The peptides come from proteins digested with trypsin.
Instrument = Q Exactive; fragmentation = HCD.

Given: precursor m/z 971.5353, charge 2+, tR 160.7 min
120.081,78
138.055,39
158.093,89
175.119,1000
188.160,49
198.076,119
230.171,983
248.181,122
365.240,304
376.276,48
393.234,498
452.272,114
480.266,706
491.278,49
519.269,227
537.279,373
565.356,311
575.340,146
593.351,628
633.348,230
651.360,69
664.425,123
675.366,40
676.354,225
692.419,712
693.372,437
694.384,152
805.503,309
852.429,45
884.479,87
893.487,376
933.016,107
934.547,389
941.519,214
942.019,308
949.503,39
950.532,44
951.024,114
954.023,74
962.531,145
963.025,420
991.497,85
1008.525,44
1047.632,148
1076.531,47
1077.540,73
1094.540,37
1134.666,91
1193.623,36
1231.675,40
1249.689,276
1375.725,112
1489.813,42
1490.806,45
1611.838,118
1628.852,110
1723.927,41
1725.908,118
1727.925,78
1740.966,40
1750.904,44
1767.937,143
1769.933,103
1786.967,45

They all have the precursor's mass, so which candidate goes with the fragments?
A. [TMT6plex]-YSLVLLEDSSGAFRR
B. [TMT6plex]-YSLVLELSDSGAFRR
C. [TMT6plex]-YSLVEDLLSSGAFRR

The answer is B. Matching the b and y ions to the spectrum gives 13 for A, 15 for B and 12 for C.

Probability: 0.99
Labelled peaks: 120.081 imm. F | 158.093 y1-NH3+ | 175.119 y1+ | 230.171 tag ion | 365.240 a1+ | 393.234 b1+ | 452.272 a2+ | 480.266 b2+ | 565.356 a3+ | 575.340 b3-H2O+ | 593.351 b3+ | 664.425 a4+ | 675.366 y12++ | 676.354 y6-NH3+ | 692.419 b4+ | 805.503 b5+ | 884.479 b14++ | 934.547 b6+ | 962.531 precursor-H2O++ | 963.025 precursor-NH3++ | 991.497 y9-NH3+ | 1008.525 y9+ | 1047.632 b7+ | 1134.666 b8+ | 1231.675 b9-H2O+ | 1249.689 b9+ | 1375.725 b11-H2O+ | 1611.838 b13+ | 1767.937 b14+